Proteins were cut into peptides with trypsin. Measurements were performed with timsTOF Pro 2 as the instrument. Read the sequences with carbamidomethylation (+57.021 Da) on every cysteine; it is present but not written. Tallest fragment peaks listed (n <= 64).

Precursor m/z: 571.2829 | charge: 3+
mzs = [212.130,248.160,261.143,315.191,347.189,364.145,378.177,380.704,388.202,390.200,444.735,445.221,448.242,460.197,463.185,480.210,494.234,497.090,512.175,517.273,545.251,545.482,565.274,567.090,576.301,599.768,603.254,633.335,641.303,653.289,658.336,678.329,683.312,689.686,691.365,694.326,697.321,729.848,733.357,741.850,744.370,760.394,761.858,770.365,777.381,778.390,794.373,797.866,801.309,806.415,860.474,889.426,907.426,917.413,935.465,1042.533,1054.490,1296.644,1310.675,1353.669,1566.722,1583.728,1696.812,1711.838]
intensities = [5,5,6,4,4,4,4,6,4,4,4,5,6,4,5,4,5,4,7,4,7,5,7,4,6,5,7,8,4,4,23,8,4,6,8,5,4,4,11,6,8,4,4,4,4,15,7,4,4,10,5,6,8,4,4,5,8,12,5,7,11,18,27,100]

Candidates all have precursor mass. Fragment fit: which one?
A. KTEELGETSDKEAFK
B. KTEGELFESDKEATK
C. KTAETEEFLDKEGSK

B: KTEGELFESDKEATK. Totals of matched b and y ions: 5 for A, 13 for B and 2 for C.

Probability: 99%
Peak assignments:
y2: 248.16
internal ELF: 390.20
y8-H2O(2+): 445.22
y4: 448.24
b5: 545.25
p-H2O(3+): 565.27
b6-NH3: 641.30
b6: 658.34
y6: 691.37
b12(2+): 697.32
y13(2+): 741.85
y7-H2O: 760.39
y7: 778.39
y8-H2O: 889.43
y8: 907.43
b8-NH3: 917.41
y9: 1054.49
y11: 1296.64
y12: 1353.67
y14-NH3: 1566.72
y14: 1583.73
p: 1711.84